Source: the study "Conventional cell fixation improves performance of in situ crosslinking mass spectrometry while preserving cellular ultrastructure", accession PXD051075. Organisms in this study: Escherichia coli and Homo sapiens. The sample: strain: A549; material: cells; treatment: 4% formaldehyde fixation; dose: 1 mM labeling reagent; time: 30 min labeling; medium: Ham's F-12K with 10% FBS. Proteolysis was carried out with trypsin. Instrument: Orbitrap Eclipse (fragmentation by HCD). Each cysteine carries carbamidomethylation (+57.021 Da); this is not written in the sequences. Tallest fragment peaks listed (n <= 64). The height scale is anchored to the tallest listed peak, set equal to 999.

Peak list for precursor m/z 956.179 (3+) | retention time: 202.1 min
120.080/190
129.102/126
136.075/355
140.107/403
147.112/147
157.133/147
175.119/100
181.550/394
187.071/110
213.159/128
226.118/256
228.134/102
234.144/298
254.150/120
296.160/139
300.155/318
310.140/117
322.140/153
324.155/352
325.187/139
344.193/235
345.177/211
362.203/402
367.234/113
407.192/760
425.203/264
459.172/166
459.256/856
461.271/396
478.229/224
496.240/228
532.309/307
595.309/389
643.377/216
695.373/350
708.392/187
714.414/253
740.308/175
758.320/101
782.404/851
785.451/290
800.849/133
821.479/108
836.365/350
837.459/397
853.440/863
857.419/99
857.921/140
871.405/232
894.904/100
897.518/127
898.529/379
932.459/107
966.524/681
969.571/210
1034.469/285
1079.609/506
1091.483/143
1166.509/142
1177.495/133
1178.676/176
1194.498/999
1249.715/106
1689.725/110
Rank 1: MSASQLEALCPQVINAALALAAK(+56.03)PQSK
Match confidence: toss-up, 40%
Observed mass: 2865.515 Da
Fragment annotation:
y1-18: 129.102
y1: 147.112
y2: 234.144
PQV internal: 325.187
y3-18: 344.193
y3-17: 345.177
y3: 362.203
y4: 459.256
y5: 643.377
y6: 714.414
y7: 785.451
y8: 898.529
y9: 969.571
b10: 1091.483